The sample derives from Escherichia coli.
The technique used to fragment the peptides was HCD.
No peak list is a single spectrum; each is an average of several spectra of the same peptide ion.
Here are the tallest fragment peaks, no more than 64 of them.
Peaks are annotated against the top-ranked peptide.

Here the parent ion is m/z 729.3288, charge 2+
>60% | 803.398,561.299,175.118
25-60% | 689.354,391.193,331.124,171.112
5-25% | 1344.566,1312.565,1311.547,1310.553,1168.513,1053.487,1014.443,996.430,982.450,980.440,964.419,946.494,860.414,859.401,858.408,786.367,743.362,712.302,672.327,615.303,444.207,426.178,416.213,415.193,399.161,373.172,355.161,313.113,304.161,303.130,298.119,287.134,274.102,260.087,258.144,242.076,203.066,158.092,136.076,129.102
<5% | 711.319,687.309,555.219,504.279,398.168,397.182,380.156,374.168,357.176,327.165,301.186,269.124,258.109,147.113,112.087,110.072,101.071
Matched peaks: 101.071 (imm. Q), 112.087 (imm. R-NH3), 136.076 (imm. Y), 158.092 (y1-NH3), 171.112 (b2), 175.118 (y1), 203.066 (internal SD), 242.076 (internal GSD-H2O), 258.144 (b3), 260.087 (internal GSD), 274.102 (internal SDA), 287.134 (y2-NH3), 304.161 (y2), 331.124 (internal GSDA), 355.161 (b4-H2O), 373.172 (b4), 374.168 (y3-NH3), 391.193 (y3), 416.213 (a5), 444.207 (b5), 504.279 (y4), 561.299 (y5), 672.327 (y6-NH3), 689.354 (y6), 786.367 (y7-NH3), 803.398 (y7), 996.430 (y8-H2O), 1014.443 (y8), 1344.566 (y12)
Candidate: IGSDAY(triox)NQGLSER (prob. 99%)
Modifications: trioxidation on Y6; Elemental formula: C58H92N18O26; Share of listed intensity explained: 65%; Bonds covered: 12 of 12; Protein match: Outer membrane protein A (ompA, P0A910); Order not shown by the fragments: none